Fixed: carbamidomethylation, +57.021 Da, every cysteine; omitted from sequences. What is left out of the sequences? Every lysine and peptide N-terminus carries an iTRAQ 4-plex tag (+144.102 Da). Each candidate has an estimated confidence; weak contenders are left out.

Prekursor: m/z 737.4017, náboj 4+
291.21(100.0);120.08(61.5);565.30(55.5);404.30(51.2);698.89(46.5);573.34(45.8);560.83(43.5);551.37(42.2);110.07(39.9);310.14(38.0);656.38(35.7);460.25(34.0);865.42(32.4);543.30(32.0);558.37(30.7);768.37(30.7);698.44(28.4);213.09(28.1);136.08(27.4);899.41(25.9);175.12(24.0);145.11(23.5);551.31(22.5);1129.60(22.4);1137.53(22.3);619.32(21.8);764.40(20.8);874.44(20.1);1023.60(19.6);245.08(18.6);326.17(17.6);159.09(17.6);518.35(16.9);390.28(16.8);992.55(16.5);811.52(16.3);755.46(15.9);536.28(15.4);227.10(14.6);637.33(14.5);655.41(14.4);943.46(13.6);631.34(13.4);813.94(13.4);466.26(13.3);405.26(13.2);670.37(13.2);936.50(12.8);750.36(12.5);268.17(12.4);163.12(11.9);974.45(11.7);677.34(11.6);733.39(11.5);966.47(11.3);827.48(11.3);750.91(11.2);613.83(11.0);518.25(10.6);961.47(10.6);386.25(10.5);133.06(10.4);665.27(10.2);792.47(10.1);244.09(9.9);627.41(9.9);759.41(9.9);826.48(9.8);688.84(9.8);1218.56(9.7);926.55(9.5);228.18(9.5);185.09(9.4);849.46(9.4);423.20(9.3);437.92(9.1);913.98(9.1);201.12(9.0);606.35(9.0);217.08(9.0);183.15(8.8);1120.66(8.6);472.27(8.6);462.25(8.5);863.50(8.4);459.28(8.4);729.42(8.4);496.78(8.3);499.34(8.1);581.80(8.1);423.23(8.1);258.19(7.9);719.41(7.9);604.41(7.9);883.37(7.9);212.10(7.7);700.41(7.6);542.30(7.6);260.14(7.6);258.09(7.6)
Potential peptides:
* IFLHHAEHPIGMVAEPPDLFFLK, secure, 99%
PTMs: only the fixed ones; Elemental formula: C136[13C]6H212N32[15N]2O32S; Mass error: -3.1 ppm; Explained intensity: 49%; Bonds covered: 22 of 22; Neutral mass: 2945.578 Da; Residues whose order the peaks leave open: none
Peak identities: Imm-H = 110.07; Imm-F = 120.08; tag ion = 145.11; internal PD-CO = 185.09; internal PD = 213.09; internal EP = 227.10; b1 = 258.19; internal PIG = 268.17; y1 = 291.21; internal PPD = 310.14; internal PDL = 326.17; y2 = 404.30; b2 = 405.26; b11+++ = 466.26; b7++ = 496.78; b3 = 518.35; y3 = 551.37; y8++ = 560.83; b8++ = 565.30; b9++ = 613.83; a4 = 627.41; b4 = 655.41; b10++ = 670.37; y4 = 698.44; b11++ = 698.89; b12++ = 764.40; b5 = 792.47; y5 = 811.52; b13++ = 813.94; b14++ = 849.46; b6 = 863.50; b15++ = 913.98; y6 = 926.55; b7 = 992.55; y7 = 1023.60; y8 = 1120.66; b8 = 1129.60

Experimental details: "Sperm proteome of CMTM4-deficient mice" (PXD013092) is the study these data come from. The sample material stems from Mus musculus. Conditions of this sample: material: sperm; itraq mix: Cmtm4 knockout and wild type. The protease used was trypsin. MS/MS acquired on Q Exactive.